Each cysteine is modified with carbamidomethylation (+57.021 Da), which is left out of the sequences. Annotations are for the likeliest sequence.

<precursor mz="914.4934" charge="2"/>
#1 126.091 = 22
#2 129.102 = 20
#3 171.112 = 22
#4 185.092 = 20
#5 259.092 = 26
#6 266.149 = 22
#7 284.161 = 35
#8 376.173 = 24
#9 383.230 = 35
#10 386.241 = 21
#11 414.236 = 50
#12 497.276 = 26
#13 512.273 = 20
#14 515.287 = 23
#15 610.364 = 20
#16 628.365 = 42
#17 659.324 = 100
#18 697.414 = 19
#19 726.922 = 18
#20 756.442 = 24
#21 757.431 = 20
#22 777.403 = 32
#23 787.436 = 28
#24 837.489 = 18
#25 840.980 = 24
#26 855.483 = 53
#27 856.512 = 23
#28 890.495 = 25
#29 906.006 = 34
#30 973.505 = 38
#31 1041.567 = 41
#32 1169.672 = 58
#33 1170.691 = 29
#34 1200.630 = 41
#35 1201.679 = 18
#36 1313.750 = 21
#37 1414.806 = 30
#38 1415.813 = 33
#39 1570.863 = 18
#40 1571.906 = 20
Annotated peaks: 171.112 = b1, 185.092 = internal PS, 259.092 = y2-H2O, 266.149 = internal PSV-H2O, 284.161 = internal PSV, 376.173 = y3, 383.230 = internal PSVV, 386.241 = a4, 414.236 = b4, 497.276 = b5-H2O, 512.273 = internal PSVVE, 515.287 = b5, 610.364 = b6-H2O, 628.365 = b6, 659.324 = y6, 726.922 = b13++, 757.431 = y13++, 777.403 = y14-NH3++, 837.489 = b8-H2O, 840.980 = b15++, 855.483 = b8, 973.505 = y8, 1041.567 = b9, 1169.672 = b10, 1200.630 = y10, 1570.863 = y14
Leading candidate: (+42.01)-KSGVTIQVWKPSVVEE (very high)
Mods: acetylation on the N-terminus
Intensity explained: 71%
Cleavages seen: 11 of 15
Protein match: Synaptopodin-2 (SYNPO2, Q9UMS6)
Neutral mass: 1826.972 Da

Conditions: Biological source: Homo sapiens. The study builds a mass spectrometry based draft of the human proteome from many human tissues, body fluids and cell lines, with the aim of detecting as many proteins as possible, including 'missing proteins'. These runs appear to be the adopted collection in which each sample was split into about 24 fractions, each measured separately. The spectra were recorded with HCD fragmentation.